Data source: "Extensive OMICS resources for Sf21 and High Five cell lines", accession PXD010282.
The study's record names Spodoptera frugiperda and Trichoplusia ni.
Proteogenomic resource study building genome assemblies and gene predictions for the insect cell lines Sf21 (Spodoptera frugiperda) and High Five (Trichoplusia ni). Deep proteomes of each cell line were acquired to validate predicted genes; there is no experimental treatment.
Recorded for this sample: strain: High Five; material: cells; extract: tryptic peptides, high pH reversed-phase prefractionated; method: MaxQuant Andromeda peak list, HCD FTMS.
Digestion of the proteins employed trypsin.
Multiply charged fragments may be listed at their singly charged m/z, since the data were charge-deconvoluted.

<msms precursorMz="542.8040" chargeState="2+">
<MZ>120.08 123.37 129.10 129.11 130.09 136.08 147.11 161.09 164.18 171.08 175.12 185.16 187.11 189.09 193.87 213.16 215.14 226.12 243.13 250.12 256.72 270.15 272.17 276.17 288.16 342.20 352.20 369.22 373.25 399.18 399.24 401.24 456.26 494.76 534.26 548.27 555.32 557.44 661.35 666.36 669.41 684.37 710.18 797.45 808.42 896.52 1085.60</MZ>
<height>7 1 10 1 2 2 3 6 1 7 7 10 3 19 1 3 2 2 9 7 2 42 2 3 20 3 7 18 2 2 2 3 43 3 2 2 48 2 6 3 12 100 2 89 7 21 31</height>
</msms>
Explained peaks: 175.12: y1+; 272.17: y2+; 369.22: y3+; 456.26: y4+; 555.32: y5+; 684.37: y6+; 797.45: y7+; 896.52: y8+; 189.09: b2+; 288.16: b3+; 401.24: b4+; 352.20: y3-NH3+; 666.36: y6-H2O+; 171.08: b2-H2O+; 270.15: b3-H2O+; 161.09: a2+; 373.25: a4+; 185.16: internal-VI-CO; 187.11: internal-SV; 213.16: internal-VI; 215.14: internal-IE-CO; 243.13: internal-IE; 342.20: internal-VIE
Interpretation: TSVIEVSPPR
Certainty: almost certain
PTMs: none
Formula: C47H81N13O16
Theoretical neutral mass: 1083.5924 Da
Mass error: +0.9 ppm
Cleavages seen: 8 of 9
Source protein: Delta(14)-sterol reductase (LOC113505366, A0A7E5WSQ4)
Protein positions: 10-19
Stretches of unproven order: T1-S2